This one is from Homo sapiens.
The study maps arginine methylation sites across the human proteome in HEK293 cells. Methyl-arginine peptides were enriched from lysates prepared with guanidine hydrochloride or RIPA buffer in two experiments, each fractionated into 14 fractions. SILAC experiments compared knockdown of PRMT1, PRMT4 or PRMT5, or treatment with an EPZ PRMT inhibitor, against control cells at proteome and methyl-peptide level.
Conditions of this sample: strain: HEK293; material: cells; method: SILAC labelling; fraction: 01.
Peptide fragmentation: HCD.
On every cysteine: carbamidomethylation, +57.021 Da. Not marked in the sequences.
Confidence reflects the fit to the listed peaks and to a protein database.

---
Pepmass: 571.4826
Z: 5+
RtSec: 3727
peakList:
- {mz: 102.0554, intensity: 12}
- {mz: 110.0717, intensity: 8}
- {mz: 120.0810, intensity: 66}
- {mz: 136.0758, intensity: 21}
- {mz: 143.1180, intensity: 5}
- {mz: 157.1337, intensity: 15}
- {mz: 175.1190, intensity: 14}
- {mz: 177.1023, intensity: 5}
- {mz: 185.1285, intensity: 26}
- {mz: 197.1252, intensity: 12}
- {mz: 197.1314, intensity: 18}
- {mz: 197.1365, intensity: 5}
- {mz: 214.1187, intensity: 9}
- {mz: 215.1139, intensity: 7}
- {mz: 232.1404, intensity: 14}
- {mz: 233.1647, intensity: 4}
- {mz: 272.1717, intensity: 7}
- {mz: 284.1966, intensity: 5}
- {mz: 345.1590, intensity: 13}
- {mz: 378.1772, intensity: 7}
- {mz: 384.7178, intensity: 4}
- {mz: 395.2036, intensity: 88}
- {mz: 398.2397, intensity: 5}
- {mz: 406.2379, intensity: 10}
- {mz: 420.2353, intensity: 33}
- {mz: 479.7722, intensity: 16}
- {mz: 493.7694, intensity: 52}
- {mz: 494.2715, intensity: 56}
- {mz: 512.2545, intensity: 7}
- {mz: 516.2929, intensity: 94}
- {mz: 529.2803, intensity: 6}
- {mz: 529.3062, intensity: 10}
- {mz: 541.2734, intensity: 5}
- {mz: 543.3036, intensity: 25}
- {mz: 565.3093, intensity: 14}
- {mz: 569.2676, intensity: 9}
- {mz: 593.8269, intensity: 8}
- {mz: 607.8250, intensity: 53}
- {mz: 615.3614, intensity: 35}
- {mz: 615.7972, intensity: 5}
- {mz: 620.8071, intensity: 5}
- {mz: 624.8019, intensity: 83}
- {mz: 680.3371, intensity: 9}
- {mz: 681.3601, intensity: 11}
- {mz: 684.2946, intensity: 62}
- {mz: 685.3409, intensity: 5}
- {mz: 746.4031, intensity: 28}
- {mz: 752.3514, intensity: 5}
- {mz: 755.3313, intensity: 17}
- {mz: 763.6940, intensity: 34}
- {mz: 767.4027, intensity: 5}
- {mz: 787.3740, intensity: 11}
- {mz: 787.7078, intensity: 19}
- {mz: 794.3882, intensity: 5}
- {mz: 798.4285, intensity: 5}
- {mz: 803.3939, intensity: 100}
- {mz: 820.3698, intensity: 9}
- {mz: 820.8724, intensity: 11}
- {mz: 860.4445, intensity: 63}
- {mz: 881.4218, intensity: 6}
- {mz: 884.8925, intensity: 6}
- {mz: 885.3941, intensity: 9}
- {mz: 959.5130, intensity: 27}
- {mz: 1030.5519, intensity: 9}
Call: RRGGPPFAFVEFEDPRDAEDAVYGR
Estimated probability: 0.99
Alternative assignments: -
Mods: none
Theoretical neutral mass: 2852.3630 Da
Precursor mass error: +4.8 ppm
Order not fixed by the main ion series: R1-F7, E13-D14, P15-E19
Interpreted peaks: 803.39 is b(14)^2+ | 395.20 is y(3) | 624.80 is y(11)^2+ | 120.08 is immonium F | 684.29 is int(PRDAED) | 494.27 is y(4) | 607.83 is b(11)^2+ | 493.77 is b(9)^2+ | 763.69 is b(20)^3+ | 420.24 is b(8)^2+ | 543.30 is b(10)^2+ | 136.08 is immonium Y | 787.71 is b(21)^3+ iso1 | 565.31 is y(5) | 232.14 is y(2) | 175.12 is y(1) | 102.06 is immonium E | 787.37 is b(21)^3+ | 681.36 is b(12)^2+ | 820.87 is y(14)^2+ iso1 | 680.34 is y(6) | 569.27 is int(PRDAE) | 820.37 is y(14)^2+ | 885.39 is y(15)^2+ iso1 | 215.11 is y(2)-NH3 | 378.18 is y(3)-NH3 | 884.89 is y(15)^2+ | 615.80 is y(11)-H2O^2+ | 794.39 is b(14)-H2O^2+ | 384.72 is b(7)^2+